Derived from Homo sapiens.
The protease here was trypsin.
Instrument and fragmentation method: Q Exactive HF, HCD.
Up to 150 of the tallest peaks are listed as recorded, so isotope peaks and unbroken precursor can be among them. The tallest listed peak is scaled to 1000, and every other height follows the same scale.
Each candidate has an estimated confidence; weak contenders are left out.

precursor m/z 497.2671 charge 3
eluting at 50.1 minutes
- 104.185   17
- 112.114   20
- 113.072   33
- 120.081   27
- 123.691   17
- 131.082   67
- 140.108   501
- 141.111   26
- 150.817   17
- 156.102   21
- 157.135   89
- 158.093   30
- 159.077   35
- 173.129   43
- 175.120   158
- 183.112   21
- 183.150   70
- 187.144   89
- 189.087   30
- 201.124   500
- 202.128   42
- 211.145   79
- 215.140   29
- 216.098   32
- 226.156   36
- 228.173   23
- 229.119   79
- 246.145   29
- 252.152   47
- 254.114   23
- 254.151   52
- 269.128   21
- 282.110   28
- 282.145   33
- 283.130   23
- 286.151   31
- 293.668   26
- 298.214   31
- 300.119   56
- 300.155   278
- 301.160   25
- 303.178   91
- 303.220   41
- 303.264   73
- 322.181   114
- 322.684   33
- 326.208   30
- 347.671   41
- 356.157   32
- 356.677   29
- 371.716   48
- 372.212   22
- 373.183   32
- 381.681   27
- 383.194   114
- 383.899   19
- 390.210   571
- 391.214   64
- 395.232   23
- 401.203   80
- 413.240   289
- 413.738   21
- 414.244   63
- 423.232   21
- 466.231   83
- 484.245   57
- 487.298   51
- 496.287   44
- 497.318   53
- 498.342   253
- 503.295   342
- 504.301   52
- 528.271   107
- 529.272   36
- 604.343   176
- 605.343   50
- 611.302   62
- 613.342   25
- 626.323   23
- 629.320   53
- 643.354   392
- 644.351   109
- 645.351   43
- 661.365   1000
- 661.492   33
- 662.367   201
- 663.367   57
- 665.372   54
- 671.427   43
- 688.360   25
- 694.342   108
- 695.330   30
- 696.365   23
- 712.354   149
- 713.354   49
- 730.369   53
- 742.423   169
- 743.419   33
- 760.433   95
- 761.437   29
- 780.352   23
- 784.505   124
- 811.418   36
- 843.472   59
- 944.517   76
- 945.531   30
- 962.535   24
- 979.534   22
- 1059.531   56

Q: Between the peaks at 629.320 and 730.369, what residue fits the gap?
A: The separation is 101.049, consistent with threonine (T) at residue mass 101.048.

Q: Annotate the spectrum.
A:
| m/z | ion |
|---|---|
| 175.120 | y1 +R |
| 303.178 | y2 +Q |
| 390.210 | y3 +S |
| 503.295 | y4 +L |
| 252.152 | y4++ |
| 604.343 | y5 +T |
| 661.365 | y6 +G |
| 760.433 | y7 +V |
| 962.535 | y9 +TT |
| 229.119 | b2 +DI |
| 413.240 | b3 +K(+56.03) |
| 528.271 | b4 +D |
| 629.320 | b5 +T |
| 730.369 | b6 +T |
| 158.093 | y1-NH3 |
| 286.151 | y2-NH3 |
| 373.183 | y3-NH3 |
| 293.668 | y5-H2O++ |
| 643.354 | y6-H2O |
| 322.181 | y6-H2O++ |
| 742.423 | y7-H2O |
| 371.716 | y7-H2O++ |
| 372.212 | y7-NH3++ |
| 843.472 | y8-H2O |
| 944.517 | y9-H2O |
| 395.232 | b3-H2O |
| 611.302 | b5-H2O |
| 712.354 | b6-H2O |
| 356.677 | b6-H2O++ |
| 811.418 | b7-H2O |
| 201.124 | a2 |
| 131.082 | int. GT-CO |
| 159.077 | int. GT |
| 187.144 | int. TL-CO |
| 215.140 | int. TL |
| 216.098 | int. SQ |
| 298.214 | int. IK(+56.03) |
| 300.155 | int. K(+56.03)D |
| 383.194 | int. K(+56.03)DT-H2O |
| 401.203 | int. K(+56.03)DT |
| 202.128 | a2 M+1 |
| 301.160 | int. K(+56.03)D M+1 |
| 322.684 | y6-H2O++ M+1 |
| 391.214 | y3 M+1 |
| 414.244 | b3 M+1 |
| 504.301 | y4 M+1 |
| 529.272 | b4 M+1 |
| 605.343 | y5 M+1 |
| 644.351 | y6-H2O M+1 |
| 645.351 | y6-H2O M+2 |
| 662.367 | y6 M+1 |
| 663.367 | y6 M+2 |
| 713.354 | b6-H2O M+1 |
| 761.437 | y7 M+1 |

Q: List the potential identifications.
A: DIK(+56.03)DTTVGTLSQR
ID confidence: 90%
Could also be: none close

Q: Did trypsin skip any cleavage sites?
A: None present.

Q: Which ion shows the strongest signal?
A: The peak at m/z 661.365 is assigned to y6, which represents the last 6 residues (GTLSQR), charge 1+.